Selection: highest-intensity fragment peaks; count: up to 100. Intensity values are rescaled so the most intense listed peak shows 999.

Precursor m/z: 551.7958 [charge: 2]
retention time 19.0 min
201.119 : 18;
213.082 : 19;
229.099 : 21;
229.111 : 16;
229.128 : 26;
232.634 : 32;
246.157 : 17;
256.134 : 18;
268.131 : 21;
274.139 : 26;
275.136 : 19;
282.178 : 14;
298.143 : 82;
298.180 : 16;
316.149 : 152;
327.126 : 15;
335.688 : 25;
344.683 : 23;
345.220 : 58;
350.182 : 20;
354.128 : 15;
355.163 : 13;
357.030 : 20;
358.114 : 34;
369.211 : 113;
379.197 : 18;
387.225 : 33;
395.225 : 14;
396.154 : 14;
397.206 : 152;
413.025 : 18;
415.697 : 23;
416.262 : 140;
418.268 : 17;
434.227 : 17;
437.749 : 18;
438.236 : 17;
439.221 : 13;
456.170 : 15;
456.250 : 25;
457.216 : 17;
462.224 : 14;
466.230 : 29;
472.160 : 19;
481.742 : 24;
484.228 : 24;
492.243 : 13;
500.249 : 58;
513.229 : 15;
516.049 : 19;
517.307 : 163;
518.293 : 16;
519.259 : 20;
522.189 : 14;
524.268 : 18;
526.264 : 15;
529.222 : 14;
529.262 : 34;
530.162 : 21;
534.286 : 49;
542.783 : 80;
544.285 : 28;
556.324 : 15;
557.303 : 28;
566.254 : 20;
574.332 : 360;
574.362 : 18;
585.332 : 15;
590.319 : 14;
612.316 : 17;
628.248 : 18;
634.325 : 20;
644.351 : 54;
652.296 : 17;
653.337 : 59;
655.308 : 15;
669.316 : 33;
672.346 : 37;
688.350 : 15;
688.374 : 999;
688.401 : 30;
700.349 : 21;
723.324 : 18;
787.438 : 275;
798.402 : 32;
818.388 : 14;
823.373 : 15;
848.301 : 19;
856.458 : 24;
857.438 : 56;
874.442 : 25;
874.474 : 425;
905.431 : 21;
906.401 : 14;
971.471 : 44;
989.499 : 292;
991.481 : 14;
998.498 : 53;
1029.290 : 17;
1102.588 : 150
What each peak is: {"y2-NH3+": 229.128, "y2+": 246.157, "b3-H2O+": 298.143, "b3+": 316.149, "y7-H2O++": 335.688, "y3+": 345.220, "b4-H2O+": 397.206, "y4+": 416.262, "y5+": 517.307, "b5+": 529.262, "precursor-H2O++": 542.783, "y6-H2O+": 556.324, "y6-NH3+": 557.303, "y6+": 574.332, "b7-H2O+": 669.316, "y7+": 688.374, "y8+": 787.438, "y9-H2O+": 856.458, "b9+": 857.438, "y9+": 874.474, "y10+": 989.499, "precursor+": 1102.588}
Best candidate: IDSVNGTAVAR
Estimated confidence: firm
Other possibilities: n/a
Formula: C45H79N15O17
Theoretical neutral mass: 1101.5778 Da
Error: -0.7 ppm
Share of listed intensity explained: 67%
Protein's organism: Caulobacter vibrioides
Observed mass: 1101.577 Da
Specificity: one end was not made by the enzyme
Order not shown by the fragments: A10-R11

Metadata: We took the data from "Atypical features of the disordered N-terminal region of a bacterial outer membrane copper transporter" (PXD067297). The sample analysed here came from Caulobacter vibrioides NA1000. Enzyme: trypsin. Acquisition was done on timsTOF Pro.